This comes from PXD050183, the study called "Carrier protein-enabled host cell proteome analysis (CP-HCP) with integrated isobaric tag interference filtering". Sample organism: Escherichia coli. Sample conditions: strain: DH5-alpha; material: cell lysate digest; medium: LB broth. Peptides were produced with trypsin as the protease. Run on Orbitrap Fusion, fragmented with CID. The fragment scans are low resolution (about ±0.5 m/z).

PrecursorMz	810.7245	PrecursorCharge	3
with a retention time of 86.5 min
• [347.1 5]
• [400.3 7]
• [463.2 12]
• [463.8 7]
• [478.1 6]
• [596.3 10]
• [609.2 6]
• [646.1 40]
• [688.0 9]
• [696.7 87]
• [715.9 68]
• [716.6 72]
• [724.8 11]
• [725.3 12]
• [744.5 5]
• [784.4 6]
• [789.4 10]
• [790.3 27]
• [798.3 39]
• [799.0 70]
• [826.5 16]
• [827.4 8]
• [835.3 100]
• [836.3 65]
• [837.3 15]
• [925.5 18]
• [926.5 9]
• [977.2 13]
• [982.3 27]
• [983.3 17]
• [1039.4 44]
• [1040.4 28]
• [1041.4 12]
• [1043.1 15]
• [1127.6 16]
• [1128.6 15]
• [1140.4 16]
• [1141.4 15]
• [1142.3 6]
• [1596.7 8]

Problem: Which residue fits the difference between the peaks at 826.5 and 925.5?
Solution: The separation is 99.0, consistent with valine (V) at residue mass 99.1.

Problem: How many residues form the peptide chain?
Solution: 20 residues long.

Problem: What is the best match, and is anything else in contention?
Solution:
* [+229.1629]-GLPVTEVSDYTGFPEMMDGR, confident, 99%

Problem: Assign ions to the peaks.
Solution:
mz,ion
347.1,y(3)+ +DGR
478.1,y(4)+ +M
609.2,y(5)+ +M
835.3,y(7)+ +PE
982.3,y(8)+ +F
1039.4,y(9)+ +G
1140.4,y(10)+ +T
400.3,b(2)+ +[+229.1629]-GL
596.3,b(4)+ +PV
826.5,b(6)+ +TE
925.5,b(7)+ +V
463.2,b(7)++
1127.6,b(9)+ +SD
646.1,b(10)++ +Y
696.7,b(11)++ +T
725.3,b(12)++ +G
798.3,b(13)++ +F
977.2,b(16)++ +PEM
744.5,y(13)-H2O++
715.9,b(12)-H2O++
789.4,b(13)-H2O++
827.4,b(6)+ isotope
836.3,y(7)+ isotope
926.5,b(7)+ isotope
983.3,y(8)+ isotope
1040.4,y(9)+ isotope
1141.4,y(10)+ isotope

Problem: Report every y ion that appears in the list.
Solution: y3, y4, y5, y7, y8, y9 and y10.